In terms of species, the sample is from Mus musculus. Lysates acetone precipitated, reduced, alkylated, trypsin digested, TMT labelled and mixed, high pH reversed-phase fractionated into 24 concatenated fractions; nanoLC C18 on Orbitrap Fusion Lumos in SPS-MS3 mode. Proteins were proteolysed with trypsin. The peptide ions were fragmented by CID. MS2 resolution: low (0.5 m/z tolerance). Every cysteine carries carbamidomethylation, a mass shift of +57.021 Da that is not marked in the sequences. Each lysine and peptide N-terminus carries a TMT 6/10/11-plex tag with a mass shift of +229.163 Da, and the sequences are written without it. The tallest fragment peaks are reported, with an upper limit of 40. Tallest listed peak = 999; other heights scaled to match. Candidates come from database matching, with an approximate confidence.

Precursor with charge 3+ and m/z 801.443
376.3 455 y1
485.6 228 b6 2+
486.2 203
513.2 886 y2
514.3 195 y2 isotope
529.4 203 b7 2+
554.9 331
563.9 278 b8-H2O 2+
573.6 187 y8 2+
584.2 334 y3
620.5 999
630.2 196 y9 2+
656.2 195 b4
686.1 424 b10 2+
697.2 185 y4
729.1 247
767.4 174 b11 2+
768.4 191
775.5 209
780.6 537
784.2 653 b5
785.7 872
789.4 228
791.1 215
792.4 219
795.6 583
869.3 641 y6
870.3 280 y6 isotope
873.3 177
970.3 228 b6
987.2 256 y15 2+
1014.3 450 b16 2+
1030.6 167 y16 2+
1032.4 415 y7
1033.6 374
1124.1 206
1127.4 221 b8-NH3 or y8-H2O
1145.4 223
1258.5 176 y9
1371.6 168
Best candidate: ISPEQWSSLLYGDLAHK
Confidence: 0.99
Elemental formula: C105[13C]8H174N24[15N]2O31
Monoisotopic mass: 2401.3047 Da
Backbone bonds with an ion: 14 of 16
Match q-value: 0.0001
Order not fixed by the main ion series: P3-E4, G12-D13